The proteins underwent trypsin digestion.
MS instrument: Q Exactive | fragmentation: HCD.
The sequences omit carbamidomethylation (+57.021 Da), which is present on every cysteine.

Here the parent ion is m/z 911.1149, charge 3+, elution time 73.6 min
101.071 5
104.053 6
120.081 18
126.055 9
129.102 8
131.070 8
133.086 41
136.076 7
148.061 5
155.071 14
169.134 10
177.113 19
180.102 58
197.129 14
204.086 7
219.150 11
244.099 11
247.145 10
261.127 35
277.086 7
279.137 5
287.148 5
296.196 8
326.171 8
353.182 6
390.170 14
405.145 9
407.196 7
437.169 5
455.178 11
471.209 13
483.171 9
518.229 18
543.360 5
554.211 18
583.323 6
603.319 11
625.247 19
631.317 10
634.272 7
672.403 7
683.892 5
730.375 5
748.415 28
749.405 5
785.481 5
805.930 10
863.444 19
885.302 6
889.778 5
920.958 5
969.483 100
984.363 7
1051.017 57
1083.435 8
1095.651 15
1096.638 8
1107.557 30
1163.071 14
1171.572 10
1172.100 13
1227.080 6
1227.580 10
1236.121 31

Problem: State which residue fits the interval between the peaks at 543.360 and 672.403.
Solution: The gap amounts to 129.043; the matching residue is glutamate (E) at residue mass 129.043.

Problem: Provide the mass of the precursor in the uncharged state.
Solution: Taking the proton mass 1.00728 off the m/z and then multiplying by 3 gives 2730.323 Da.

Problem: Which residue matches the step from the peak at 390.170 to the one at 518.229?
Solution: The distance between the peaks is 128.059, which fits the residue mass of glutamine (Q), 128.059.

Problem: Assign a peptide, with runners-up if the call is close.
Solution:
* LM[Oxidation]EQLYPDDDERDPNVIEVLVGR, 99%

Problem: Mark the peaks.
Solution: 969.48: y17++; 1051.02: y18++; 261.13: b2; 1236.12: y21++; 1107.56: y19++; 748.42: y13++; 863.44: y15++; 518.23: b4; 1095.65: y10; 197.13: b2-CH4SO; 390.17: b3; 1163.07: y20-NH3++; 603.32: a5; 805.93: y14++; 631.32: b5; 1171.57: y20++; 1227.58: y21-NH3++; 405.15: internal-M[Oxidation]EQ; 326.17: b3-CH4SO; 136.08: Y immonium; 672.40: y6; 277.09: internal-M[Oxidation]E; 104.05: M immonium; 920.96: y16++; 101.07: Q immonium; 889.78: precursor-CH4SO+++; 683.89: y12++; 543.36: y5; 730.38: b6-CH4SO; 785.48: y7